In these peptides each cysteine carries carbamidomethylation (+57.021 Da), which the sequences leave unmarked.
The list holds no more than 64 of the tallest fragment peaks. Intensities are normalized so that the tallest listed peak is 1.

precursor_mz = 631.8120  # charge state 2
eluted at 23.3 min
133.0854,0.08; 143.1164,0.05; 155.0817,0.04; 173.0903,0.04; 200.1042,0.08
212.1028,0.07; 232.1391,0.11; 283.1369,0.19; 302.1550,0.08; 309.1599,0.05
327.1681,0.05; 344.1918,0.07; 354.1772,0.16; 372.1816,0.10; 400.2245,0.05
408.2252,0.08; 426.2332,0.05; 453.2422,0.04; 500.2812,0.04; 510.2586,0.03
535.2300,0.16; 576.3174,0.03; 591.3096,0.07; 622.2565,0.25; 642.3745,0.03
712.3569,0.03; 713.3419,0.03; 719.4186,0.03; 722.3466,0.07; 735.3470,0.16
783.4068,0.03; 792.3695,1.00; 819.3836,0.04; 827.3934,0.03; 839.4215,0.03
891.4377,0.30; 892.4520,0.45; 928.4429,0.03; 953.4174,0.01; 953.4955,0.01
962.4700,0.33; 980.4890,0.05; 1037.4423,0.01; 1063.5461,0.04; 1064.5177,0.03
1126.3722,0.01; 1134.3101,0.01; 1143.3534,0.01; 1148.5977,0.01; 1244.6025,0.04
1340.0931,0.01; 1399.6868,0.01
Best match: AGATAVGLSGMDGR - confident, 99%
PTMs: none
Molecular formula: C50H87N17O19S
Intensity explained: 63%
Cleavages seen: 8 of 13
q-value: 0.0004
Protein: acetylglutamate kinase (LOC101502147, A0A1S2Y8V3)
Position in protein: 171-184
Residues the ladder does not order: A1-A3, G10-D12, G13-R14
Fragment matches: {"155.0817": "internal AT-H2O", "173.0903": "internal AT", "200.1042": "b3", "232.1391": "y2", "283.1369": "b4-H2O", "344.1918": "a5", "354.1772": "b5-H2O", "372.1816": "b5", "453.2422": "b6-H2O", "510.2586": "b7-H2O", "535.2300": "y5", "622.2565": "y6", "735.3470": "y7", "792.3695": "y8", "891.4377": "y9", "962.4700": "y10"}

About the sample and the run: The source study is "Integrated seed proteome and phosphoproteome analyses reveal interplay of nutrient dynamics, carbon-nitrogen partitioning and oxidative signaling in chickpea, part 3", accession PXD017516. Sample origin: Cicer arietinum. Phosphoproteome study of chickpea seeds across three sequential developmental phases (nutrient synthesis, accumulation and utilization), spanning the photoheterotrophic developing seed to mature and germinating seeds. TiO2-enriched phosphopeptides from each phase were analysed in triplicate. The proteins were cleaved with trypsin. The spectra were recorded on TripleTOF 6600.